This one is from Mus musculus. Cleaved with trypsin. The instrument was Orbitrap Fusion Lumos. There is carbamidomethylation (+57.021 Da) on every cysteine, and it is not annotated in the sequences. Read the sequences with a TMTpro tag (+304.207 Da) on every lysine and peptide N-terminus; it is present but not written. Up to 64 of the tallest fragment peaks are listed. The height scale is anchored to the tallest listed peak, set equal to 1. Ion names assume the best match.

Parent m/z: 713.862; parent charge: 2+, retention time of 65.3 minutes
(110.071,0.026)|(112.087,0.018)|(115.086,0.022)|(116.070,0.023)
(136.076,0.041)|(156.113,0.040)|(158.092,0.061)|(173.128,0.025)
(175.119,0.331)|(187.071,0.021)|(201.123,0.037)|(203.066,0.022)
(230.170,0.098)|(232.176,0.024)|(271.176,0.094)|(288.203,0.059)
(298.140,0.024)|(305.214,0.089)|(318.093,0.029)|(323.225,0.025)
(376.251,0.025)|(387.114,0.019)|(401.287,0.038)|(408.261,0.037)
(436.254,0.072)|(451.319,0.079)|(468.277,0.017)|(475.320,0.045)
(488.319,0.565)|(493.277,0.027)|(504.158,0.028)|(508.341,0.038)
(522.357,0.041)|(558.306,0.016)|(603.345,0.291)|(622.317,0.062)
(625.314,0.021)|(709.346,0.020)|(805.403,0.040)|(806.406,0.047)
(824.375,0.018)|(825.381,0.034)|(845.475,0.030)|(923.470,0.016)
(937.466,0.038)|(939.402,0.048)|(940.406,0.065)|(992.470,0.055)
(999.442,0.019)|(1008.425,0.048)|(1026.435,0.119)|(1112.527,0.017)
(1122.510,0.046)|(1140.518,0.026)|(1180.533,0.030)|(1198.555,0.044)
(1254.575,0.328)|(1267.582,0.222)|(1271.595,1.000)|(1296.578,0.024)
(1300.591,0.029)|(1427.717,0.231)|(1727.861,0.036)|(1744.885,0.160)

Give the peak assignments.
y1 +R at 175.119 | y2 +L at 288.203 | y3 +I at 401.287 | y4 +S at 488.319 | y5 +D at 603.345 | y7 +SD at 805.403 | b1 +M at 436.254 | b2 +G at 493.277 | b3 +E at 622.317 | b4 +S at 709.346 | b5 +D at 824.375 | b6 +D at 939.402 | b7 +S at 1026.435 | y1-NH3 at 158.092 | y2-NH3 at 271.176 | b7-H2O at 1008.425 | a1 at 408.261 | int. SDD at 318.093 | Imm-R-NH3 at 112.087 | cleaved tag at 305.214

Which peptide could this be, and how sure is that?
* MGESDDSILR [secure, 99%]

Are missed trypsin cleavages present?
Missed sites: 0.

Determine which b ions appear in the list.
b1, b2, b3, b4, b5, b6 and b7.